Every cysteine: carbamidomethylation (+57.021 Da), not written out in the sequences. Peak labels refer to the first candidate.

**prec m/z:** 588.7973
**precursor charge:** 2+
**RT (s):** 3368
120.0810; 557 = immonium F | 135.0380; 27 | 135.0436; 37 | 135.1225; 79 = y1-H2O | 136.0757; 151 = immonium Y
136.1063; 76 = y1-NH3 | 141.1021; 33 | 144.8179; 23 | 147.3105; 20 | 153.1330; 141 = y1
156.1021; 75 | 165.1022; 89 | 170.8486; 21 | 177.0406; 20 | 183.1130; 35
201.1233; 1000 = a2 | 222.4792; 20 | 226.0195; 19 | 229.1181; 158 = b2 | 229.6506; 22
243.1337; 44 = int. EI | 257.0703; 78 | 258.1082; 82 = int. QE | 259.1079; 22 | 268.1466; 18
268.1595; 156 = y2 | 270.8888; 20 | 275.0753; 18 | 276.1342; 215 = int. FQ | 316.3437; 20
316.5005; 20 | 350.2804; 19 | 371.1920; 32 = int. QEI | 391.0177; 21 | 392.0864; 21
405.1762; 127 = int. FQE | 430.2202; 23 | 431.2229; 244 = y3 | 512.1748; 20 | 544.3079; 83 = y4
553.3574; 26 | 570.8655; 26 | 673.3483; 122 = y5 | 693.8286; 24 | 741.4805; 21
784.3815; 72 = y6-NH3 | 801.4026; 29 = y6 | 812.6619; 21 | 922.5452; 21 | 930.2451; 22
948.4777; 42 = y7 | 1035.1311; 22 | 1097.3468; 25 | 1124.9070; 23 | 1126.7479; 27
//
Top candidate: DIFQEIYDK[Label:13C(6)] (very strong, 99%)
Modifications: a heavy SILAC label on K9 | Chemical formula: C48[13C]6H79N11O18 | Share of listed intensity explained: 77% | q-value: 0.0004 | Organism: Mus musculus | Precursor neutral mass: 1175.580 Da | Order taken from the database: D1-I2

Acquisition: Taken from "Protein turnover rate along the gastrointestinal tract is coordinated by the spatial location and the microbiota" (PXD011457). Taxonomy: Mus musculus. Sample conditions: treatment: germ-free. The proteins underwent trypsin digestion. Fragmentation was carried out by HCD.